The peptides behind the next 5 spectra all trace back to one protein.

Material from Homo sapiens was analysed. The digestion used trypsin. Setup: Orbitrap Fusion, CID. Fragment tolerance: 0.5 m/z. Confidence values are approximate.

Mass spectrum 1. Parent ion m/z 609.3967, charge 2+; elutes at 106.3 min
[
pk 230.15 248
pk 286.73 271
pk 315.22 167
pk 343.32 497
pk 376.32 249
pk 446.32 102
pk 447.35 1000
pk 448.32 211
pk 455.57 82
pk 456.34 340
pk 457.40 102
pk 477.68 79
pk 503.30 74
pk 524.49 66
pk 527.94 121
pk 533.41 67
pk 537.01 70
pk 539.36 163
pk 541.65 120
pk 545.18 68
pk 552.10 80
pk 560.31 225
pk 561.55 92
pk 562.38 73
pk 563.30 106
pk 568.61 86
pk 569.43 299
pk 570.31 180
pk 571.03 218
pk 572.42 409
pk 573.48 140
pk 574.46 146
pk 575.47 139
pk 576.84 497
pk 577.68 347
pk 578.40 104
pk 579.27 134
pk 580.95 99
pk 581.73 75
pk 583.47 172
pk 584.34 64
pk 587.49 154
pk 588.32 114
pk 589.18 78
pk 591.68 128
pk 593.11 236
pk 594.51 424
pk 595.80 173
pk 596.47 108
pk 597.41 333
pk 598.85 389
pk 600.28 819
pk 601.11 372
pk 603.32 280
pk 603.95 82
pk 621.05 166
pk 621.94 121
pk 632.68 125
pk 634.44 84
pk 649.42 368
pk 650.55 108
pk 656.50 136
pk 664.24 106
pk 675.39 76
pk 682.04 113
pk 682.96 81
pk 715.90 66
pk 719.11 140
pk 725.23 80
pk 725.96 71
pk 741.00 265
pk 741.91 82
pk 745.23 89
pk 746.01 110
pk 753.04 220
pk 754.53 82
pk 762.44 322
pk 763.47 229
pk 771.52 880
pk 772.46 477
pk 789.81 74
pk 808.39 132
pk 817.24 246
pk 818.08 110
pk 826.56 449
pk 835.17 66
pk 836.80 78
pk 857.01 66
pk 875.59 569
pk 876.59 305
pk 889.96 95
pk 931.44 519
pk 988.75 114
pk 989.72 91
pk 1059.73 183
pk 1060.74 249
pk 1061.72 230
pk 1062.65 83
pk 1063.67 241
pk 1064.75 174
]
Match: [TMT6plex]-ILISDAK[TMT6plex]
Reliability: 0.95
Peak identities:
- 315.22: a1
- 343.32: b1
- 376.32: y1
- 447.35: y2
- 448.32: y2 iso1
- 456.34: b2
- 457.40: b2 iso1
- 562.38: y3
- 569.43: b3
- 600.28: parent-H2O++
- 649.42: y4
- 650.55: y4 iso1
- 656.50: b4
- 762.44: y5
- 771.52: b5
- 772.46: b5 iso1
- 875.59: y6
- 876.59: y6 iso1

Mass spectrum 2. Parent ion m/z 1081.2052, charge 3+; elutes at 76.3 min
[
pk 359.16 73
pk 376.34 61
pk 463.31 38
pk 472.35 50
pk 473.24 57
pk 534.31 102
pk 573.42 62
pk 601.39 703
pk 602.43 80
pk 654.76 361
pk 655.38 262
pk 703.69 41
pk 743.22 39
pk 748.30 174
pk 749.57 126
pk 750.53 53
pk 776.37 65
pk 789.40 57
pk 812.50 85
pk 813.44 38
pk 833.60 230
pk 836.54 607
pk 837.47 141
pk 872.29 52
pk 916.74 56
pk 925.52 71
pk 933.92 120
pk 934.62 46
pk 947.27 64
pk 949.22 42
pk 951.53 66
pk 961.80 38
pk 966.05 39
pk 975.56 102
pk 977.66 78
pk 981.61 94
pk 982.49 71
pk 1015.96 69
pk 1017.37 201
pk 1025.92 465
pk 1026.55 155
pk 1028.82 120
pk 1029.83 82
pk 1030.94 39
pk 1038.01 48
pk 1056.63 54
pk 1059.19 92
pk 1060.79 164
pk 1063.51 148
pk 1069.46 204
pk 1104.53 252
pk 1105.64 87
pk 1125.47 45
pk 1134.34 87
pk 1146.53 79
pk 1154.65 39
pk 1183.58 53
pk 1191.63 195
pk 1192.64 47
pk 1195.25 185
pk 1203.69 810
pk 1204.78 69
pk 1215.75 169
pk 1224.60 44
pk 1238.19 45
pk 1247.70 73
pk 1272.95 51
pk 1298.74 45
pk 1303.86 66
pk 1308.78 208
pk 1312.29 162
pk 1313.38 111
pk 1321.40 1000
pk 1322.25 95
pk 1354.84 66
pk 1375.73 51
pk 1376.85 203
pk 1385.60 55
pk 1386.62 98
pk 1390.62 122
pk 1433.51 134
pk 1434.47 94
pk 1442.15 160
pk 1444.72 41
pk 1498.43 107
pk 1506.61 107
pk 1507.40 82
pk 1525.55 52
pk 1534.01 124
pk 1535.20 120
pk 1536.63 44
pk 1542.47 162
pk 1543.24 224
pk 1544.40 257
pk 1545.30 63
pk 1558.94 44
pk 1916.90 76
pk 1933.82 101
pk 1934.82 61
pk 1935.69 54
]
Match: [TMT6plex]-EIEPNYESPSSNNQDK[TMT6plex]DSSQASK[TMT6plex]
Reliability: 0.99
Peak identities:
- 359.16: b1
- 376.34: y1
- 463.31: y2
- 472.35: b2
- 534.31: y3
- 573.42: a3
- 601.39: b3
- 602.43: b3 iso1
- 654.76: y8++
- 749.57: y5
- 750.53: y5 iso1
- 812.50: b5
- 813.44: b5 iso1
- 833.60: y11++
- 836.54: y6
- 837.47: y6 iso1
- 933.92: y13++
- 951.53: y7
- 975.56: b6
- 977.66: y14++
- 1025.92: y15++
- 1060.79: y16-H2O++
- 1069.46: y16++
- 1104.53: b7
- 1105.64: b7 iso1
- 1134.34: y17++
- 1191.63: b8
- 1192.64: b8 iso1
- 1203.69: b17++
- 1215.75: y18++
- 1238.19: b18-H2O++
- 1272.95: y19++
- 1308.78: y8
- 1312.29: y20-H2O++
- 1321.40: y20++
- 1354.84: b20++
- 1375.73: b10
- 1376.85: y21-H2O++
- 1385.60: y21++
- 1390.62: b21++
- 1442.15: y22++
- 1444.72: b11-H2O
- 1916.90: b15-NH3
- 1933.82: b15
- 1934.82: b15 iso1

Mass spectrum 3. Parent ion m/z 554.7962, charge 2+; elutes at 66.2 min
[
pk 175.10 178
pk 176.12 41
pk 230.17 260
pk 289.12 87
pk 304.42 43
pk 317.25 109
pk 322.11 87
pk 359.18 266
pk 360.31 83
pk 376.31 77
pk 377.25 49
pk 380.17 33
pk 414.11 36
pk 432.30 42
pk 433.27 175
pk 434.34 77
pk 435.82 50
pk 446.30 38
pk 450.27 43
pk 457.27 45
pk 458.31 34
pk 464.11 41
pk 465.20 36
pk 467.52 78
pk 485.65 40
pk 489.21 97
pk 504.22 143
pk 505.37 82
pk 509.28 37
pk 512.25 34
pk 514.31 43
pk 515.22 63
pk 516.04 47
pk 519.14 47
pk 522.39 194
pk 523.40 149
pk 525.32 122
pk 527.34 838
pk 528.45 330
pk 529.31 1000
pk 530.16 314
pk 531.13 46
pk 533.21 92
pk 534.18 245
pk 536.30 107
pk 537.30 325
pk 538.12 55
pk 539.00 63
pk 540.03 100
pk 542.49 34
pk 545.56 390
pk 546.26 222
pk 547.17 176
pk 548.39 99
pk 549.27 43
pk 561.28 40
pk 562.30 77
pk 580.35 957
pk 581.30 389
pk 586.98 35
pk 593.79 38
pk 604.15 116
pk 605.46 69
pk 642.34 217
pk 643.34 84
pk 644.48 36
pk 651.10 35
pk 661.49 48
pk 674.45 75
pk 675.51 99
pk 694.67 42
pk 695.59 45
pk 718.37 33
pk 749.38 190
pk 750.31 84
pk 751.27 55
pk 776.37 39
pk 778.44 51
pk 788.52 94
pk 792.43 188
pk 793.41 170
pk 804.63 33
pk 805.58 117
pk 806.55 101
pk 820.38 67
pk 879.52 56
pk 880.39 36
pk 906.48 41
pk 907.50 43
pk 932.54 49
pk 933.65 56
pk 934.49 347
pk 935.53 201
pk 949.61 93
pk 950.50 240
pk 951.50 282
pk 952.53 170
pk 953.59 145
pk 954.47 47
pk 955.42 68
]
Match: [TMT6plex]-SPDLYER
Reliability: 0.98
Peak identities:
- 175.10: y1
- 317.25: b1
- 450.27: y3-NH3
- 529.31: b3
- 530.16: b3 iso1
- 545.56: parent-H2O++
- 562.30: y4-H2O
- 580.35: y4
- 581.30: y4 iso1
- 642.34: b4
- 643.34: b4 iso1
- 792.43: y6
- 805.58: b5
- 906.48: a6
- 934.49: b6
- 935.53: b6 iso1

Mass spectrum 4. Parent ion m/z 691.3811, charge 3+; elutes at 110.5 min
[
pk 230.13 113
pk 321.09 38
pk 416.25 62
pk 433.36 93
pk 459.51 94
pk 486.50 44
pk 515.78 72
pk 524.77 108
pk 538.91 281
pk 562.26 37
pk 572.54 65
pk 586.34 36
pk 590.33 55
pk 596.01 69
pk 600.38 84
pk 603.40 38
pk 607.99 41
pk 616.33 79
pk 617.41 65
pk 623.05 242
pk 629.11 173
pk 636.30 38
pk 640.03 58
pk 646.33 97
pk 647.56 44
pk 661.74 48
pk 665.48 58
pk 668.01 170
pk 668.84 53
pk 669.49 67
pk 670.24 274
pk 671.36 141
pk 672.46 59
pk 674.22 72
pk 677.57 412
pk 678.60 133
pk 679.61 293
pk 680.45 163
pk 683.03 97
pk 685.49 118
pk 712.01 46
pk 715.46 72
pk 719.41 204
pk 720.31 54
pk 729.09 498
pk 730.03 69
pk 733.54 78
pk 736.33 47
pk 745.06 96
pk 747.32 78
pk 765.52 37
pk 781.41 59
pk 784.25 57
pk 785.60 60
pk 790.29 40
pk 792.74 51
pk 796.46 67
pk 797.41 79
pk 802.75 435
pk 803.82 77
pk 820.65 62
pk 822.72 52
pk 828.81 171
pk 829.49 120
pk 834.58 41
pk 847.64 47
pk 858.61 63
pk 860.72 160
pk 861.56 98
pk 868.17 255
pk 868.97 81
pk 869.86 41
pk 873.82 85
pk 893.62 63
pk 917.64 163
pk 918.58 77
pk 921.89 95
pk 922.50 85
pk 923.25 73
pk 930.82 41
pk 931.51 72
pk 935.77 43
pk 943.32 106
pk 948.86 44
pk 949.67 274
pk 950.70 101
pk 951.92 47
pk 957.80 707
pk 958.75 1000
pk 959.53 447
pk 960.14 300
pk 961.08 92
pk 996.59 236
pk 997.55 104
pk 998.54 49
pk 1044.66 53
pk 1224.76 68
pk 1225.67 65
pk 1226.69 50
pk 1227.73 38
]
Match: [TMT6plex]-GESSEK[TMT6plex]PAIVFMYR
Reliability: 0.99
Peak identities:
- 416.25: b2
- 538.91: b6++
- 590.33: b4
- 616.33: y4
- 623.05: b8++
- 677.57: y9++
- 679.61: b9++
- 685.49: parent-H2O+++
- 715.46: y5
- 719.41: b5
- 720.31: b5 iso1
- 729.09: b10++
- 785.60: y11++
- 802.75: b11++
- 828.81: y12++ or y6
- 868.17: b12++
- 893.62: y13++
- 949.67: b13++
- 996.59: y8
- 997.55: y8 iso1

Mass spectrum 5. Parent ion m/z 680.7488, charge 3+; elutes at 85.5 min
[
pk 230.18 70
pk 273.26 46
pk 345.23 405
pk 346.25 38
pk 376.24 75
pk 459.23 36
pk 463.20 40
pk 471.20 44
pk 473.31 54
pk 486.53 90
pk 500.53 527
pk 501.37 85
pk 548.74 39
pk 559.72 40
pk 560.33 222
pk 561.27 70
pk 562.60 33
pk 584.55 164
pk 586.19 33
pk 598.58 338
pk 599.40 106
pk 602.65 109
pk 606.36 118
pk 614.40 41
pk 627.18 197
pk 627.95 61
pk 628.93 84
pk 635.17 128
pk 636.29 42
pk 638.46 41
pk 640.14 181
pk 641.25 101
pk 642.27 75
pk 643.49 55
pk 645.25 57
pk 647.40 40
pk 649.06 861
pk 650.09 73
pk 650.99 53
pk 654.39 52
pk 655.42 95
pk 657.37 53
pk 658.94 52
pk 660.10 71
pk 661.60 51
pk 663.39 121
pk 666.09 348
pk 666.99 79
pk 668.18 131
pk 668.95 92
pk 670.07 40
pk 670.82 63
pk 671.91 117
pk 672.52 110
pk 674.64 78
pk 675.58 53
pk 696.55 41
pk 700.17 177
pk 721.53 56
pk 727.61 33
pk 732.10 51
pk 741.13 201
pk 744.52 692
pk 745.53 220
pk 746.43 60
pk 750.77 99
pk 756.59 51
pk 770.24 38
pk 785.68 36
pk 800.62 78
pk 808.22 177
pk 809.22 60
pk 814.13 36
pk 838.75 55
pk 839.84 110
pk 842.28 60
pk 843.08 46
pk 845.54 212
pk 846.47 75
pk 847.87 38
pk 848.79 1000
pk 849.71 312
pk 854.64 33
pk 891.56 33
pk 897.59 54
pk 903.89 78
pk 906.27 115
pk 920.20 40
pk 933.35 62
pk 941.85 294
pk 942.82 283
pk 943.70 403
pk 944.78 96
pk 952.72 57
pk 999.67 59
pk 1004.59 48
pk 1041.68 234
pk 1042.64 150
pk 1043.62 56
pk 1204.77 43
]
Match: [TMT6plex]-DPSIK[TMT6plex]PVTPSPSK[TMT6plex]
Reliability: 0.99
Peak identities:
- 345.23: b1
- 376.24: y1
- 500.53: b5++
- 560.33: y3
- 561.27: y3 iso1
- 598.58: b7++
- 640.14: b8-H2O++
- 647.40: y4
- 649.06: b8++
- 700.17: y9++
- 741.13: b10++
- 744.52: y5
- 745.53: y5 iso1
- 756.59: y10++
- 845.54: y6
- 846.47: y6 iso1
- 848.79: y12++
- 999.67: b5
- 1041.68: y8
- 1042.64: y8 iso1

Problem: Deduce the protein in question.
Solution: Inactive tyrosine-protein kinase PEAK1 (PEAK1, Q9H792).